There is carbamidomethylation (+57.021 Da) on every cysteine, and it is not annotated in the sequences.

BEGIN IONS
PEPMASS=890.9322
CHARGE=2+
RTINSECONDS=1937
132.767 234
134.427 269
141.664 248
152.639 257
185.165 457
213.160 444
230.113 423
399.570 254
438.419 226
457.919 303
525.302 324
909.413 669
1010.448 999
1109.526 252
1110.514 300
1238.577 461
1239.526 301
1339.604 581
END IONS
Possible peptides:
1) VLTQTEVTGDQDM[Oxidation]TVK - 0.90
Mods: oxidation on M13
Formula: C73H125N19O30S
Monoisotopic mass: 1779.8560 Da
Matched intensity: 66%
Bonds covered: 6 of 15
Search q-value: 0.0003
Protein match: DNA, SC010 (AO090010000100, Q2TXL2)
Position in protein: 252-267
Precursor neutral mass: 1779.850 Da
Order not shown by the fragments: V1-L2, T3-Q4, G9-K16
Ion assignments:
mz,ion
185.165,a2
213.160,b2
230.113,int. TQ
525.302,b5-H2O
909.413,y8
1010.448,y9
1109.526,y10
1238.577,y11
1339.604,y12

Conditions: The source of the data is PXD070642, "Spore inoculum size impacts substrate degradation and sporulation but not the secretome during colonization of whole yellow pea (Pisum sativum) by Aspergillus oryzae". Organisms in this study: Lathyrus oleraceus and Aspergillus oryzae RIB40. Sample conditions: material: aqueous extract of colonized pea; time: 7 days; medium: whole yellow pea (solid-state fermentation). Enzyme used for proteolysis: trypsin. Mass spectrometer: Orbitrap Exploris 480.